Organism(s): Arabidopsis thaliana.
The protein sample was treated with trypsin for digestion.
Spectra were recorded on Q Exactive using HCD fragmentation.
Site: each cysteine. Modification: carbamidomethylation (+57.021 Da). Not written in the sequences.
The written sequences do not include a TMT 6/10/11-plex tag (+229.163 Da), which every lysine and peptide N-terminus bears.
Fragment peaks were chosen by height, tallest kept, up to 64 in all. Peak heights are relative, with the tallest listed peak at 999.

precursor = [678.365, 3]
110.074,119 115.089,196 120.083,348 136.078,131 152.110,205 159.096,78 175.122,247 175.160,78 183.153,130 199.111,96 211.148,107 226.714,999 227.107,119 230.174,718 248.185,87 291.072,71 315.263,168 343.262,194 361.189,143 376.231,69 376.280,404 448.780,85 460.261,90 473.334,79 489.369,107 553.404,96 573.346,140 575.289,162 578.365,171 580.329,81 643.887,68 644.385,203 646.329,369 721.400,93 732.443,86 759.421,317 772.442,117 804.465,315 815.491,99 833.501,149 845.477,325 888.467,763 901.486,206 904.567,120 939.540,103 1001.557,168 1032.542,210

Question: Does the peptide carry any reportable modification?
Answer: No.

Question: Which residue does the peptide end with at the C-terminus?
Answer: Arginine [R].

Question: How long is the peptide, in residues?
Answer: It contains 16 residues.

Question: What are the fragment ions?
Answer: 175.122 = y1, 230.174 = whole tag, 361.189 = y3, 460.261 = y4, 573.346 = y5, 575.289 = b3, 644.385 = y6, 646.329 = b4, 759.421 = b5, 772.442 = y7, 888.467 = b6, 901.486 = y8, 1001.557 = b7, 1032.542 = y9

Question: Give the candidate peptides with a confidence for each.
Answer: SEEALEIMEQAIVADR
Confidence: high, 99%

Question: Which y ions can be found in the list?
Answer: y1, y3, y4, y5, y6, y7, y8 and y9.

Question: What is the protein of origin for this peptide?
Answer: Cell division cycle protein 27 homolog B (CDC27B, Q8LGU6), residues 636 to 651; the same sequence is also encoded elsewhere (other genes: 1).

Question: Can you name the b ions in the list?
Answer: b3, b4, b5, b6 and b7.

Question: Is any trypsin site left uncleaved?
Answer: No missed cleavages.